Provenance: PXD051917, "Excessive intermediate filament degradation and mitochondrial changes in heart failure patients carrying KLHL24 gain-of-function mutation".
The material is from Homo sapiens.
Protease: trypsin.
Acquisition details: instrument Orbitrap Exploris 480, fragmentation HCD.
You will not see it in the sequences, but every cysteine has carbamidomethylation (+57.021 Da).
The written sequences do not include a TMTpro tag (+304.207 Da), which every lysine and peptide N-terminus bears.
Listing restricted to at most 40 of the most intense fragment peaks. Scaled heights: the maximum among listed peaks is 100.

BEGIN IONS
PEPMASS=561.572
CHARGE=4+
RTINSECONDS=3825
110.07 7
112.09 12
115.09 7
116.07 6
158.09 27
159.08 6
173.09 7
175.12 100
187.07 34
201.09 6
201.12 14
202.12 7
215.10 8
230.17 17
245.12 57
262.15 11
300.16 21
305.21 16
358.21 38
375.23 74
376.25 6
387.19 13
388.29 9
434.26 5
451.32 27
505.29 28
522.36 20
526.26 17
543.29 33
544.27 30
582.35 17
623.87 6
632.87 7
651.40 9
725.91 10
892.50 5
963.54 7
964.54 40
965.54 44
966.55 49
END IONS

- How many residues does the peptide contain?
  The peptide is 13 residues long.

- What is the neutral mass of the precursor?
  From (m/z − 1.00728) × 4 we get 2242.259 Da.

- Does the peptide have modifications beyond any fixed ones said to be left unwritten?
  No.

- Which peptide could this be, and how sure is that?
  AEPEKTEGAAEAK (prob. 0.99)

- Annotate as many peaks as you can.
  m/z 305.21: whole tag
m/z 376.25: b1
m/z 451.32: y1
m/z 505.29: b2
m/z 522.36: y2
m/z 582.35: b5^2
m/z 623.87: b6-18^2
m/z 632.87: b6^2
m/z 651.40: y3
m/z 725.91: b8^2

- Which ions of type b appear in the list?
  b1, b2, b5, b6 and b8.

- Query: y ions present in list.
  y1, y2 and y3.

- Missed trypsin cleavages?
  1, on the C-terminal side of K5.